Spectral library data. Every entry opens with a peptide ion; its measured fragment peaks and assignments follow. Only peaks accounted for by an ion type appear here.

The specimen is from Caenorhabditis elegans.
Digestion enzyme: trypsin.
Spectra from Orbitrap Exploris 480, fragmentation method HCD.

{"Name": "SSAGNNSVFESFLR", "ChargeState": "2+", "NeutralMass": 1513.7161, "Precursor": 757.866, "mzs": [120.080, 147.076, 157.060, 175.071, 175.119, 228.097, 288.201, 303.128, 435.267, 514.189, 522.303, 651.343, 662.316, 798.409, 897.484, 984.509, 1098.560, 1212.594, 1269.615], "intensities": [199, 104, 198, 138, 315, 172, 94, 87, 78, 137, 330, 302, 83, 999, 486, 616, 362, 154, 270], "ann": ["immonium F", "a2", "b2-H2O", "b2", "y1", "b3-H2O", "y2", "b4", "y3", "b6-NH3", "y4", "y5", "y12-NH3²⁺", "y6", "y7", "y8", "y9", "y10", "y11"]}
Conf.: almost certain

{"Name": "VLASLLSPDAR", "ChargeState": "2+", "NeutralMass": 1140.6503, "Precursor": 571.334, "mzs": [175.119, 185.164, 201.122, 213.158, 246.155, 284.197, 371.228, 458.234, 545.265, 658.348, 771.432, 858.465, 929.501], "intensities": [118, 844, 999, 737, 352, 118, 120, 133, 514, 633, 213, 494, 981], "ann": ["y1", "a2", "int. SL", "b2", "y2", "b3", "b4", "y4", "y5", "y6", "y7", "y8", "y9"]}
Conf.: almost certain

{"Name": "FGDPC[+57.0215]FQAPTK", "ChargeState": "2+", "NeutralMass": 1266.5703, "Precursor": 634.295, "mzs": [120.080, 129.102, 147.112, 177.102, 205.096, 230.094, 258.088, 320.122, 345.212, 405.157, 416.249, 426.207, 474.731, 533.215, 544.310, 604.251, 691.375, 851.404, 948.456, 1063.483, 1120.497], "intensities": [999, 101, 127, 97, 198, 81, 82, 267, 257, 50, 194, 50, 948, 63, 68, 129, 265, 281, 574, 90, 140], "ann": ["immonium F", "y1-H2O", "y1", "a2", "b2", "int. PC[+57.0215]-CO", "int. PC[+57.0215]", "b3", "y3", "int. PC[+57.0215]F", "y4", "y7²⁺", "y8²⁺", "int. PC[+57.0215]FQ", "y5", "int. PC[+57.0215]FQA", "y6", "y7", "y8", "y9", "y10"]}
Conf.: almost certain